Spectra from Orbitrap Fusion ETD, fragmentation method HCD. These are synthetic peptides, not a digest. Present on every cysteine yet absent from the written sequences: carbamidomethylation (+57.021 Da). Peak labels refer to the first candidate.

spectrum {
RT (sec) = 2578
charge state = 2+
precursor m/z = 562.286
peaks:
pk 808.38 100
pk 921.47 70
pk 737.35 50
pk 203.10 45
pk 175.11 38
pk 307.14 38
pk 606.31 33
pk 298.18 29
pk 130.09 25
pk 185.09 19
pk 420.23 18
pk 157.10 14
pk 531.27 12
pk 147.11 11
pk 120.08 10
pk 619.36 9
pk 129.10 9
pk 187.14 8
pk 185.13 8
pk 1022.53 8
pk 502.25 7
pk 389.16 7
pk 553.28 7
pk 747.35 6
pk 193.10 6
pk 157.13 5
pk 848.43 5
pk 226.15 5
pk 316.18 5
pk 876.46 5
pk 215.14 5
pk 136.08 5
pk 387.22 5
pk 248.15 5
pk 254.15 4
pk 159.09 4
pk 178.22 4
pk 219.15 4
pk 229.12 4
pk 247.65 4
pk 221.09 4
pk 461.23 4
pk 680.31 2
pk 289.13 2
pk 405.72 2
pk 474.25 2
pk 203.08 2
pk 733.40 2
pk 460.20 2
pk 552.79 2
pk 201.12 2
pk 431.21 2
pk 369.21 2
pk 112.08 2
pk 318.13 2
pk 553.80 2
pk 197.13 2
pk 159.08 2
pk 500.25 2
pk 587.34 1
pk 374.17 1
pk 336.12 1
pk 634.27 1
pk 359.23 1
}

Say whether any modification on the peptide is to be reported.
Modifications to report: none.

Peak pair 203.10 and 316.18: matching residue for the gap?
Gap: 113.08 | Match: leucine or isoleucine (L/I) | Residue mass: 113.08

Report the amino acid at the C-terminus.
K, that is, lysine.

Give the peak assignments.
129.10 y1-H2O; 130.09 y1-NH3; 147.11 y1; 157.13 IA-CO internal; 159.09 imm. W; 175.11 a2; 185.09 b2-H2O; 185.13 IA internal; 187.14 TI-CO internal; 197.13 TI-H2O internal; 203.08 AM internal; 203.10 b2; 215.14 TI internal; 289.13 y2-H2O; 298.18 b3-H2O; 307.14 y2; 316.18 b3; 318.13 MW internal; 359.23 a4; 369.21 b4-H2O; 387.22 b4; 389.16 AMW internal; 420.23 y3; 431.21 MWL internal; 460.20 WLC internal; 461.23 y7++; 500.25 b5-H2O; 502.25 IAMW internal; 553.28 parent-H2O++; 606.31 y4; 737.35 y5; 808.38 y6; 921.47 y7

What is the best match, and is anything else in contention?
TTIAMWLCK
Confidence in the match: very high, 99%
Alternatives: none found

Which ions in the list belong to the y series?
y1, y2, y3, y4, y5, y6 and y7.

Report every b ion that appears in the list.
b2, b3 and b4.

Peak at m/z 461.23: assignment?
m/z 461.23, ion y7++, the last 7 residues (IAMWLCK), charge 2+.